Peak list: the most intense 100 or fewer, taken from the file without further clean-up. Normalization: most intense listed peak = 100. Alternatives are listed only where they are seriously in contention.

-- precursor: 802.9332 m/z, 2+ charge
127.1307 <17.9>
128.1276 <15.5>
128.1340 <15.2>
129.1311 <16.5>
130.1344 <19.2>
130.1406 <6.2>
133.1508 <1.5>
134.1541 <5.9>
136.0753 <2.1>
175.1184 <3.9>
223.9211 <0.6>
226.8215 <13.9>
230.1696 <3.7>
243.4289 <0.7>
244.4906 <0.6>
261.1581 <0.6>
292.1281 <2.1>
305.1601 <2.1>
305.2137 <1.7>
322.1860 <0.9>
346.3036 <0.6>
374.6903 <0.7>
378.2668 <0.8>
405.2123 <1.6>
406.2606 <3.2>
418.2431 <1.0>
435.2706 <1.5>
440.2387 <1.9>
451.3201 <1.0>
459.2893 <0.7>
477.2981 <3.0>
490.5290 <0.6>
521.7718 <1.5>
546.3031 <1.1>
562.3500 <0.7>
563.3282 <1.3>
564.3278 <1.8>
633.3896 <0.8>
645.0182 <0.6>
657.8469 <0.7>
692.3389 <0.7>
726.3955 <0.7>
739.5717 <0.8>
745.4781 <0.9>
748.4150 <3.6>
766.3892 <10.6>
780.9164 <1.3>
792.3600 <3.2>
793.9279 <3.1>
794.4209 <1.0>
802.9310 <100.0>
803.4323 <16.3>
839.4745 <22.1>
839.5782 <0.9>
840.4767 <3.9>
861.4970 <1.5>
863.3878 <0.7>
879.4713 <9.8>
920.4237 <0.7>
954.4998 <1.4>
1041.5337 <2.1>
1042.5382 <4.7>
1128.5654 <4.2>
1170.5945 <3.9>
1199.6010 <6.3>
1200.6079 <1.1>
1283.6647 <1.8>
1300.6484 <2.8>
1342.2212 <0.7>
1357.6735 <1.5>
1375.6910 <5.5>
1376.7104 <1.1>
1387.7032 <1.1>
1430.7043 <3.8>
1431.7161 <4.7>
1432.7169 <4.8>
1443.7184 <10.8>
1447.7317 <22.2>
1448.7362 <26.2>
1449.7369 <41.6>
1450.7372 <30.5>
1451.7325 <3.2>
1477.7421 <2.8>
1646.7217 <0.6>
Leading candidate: (tmtpro)-TASSDLYQLFR
Estimated probability: 0.99
Chemical formula: C66[13C]7H114N16[15N]2O22
Calculated mass: 1603.8531 Da
Precursor error: -0.8 ppm
Intensity explained: 60%
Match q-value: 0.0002
Precursor neutral mass: 1603.852 Da
Residues the ladder does not order: none
Ions assigned: tag reporter at 127.1307, tag reporter at 128.1276, tag reporter at 128.1340, tag reporter at 129.1311, tag reporter at 130.1344, tag reporter at 130.1406, tag reporter at 133.1508, tag reporter at 134.1541, Imm-Y at 136.0753, y1 at 175.1184, y2-NH3 at 305.1601, tag ion at 305.2137, y2 at 322.1860, a1 at 378.2668, int. LYQ at 405.2123, b1 at 406.2606, y3-NH3 at 418.2431, y3 at 435.2706, b2-H2O at 459.2893, b2 at 477.2981, y4-NH3 at 546.3031, y4 at 563.3282, b3 at 564.3278, y5 at 726.3955, b5 at 766.3892, parent-H2O++ at 793.9279, parent++ at 802.9310, parent++ isotope at 803.4323, y6 at 839.4745, y6 isotope at 840.4767, b6 at 879.4713, y7 at 954.4998, y8 at 1041.5337, b7 at 1042.5382, y9 at 1128.5654, b8 at 1170.5945, y10 at 1199.6010, y10 isotope at 1200.6079, b9 at 1283.6647
Probably mixed in: (tmtpro)-GSLADILTQGNLQPNNEYR, charge 3, m/z 803.09; its peaks: b3 at 562.3500, b4 at 633.3896, b5 at 748.4150, y6 at 792.3600, b6 at 861.4970, y7 at 920.4237

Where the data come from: The proteins were cleaved with trypsin. MS instrument: Orbitrap Fusion Lumos.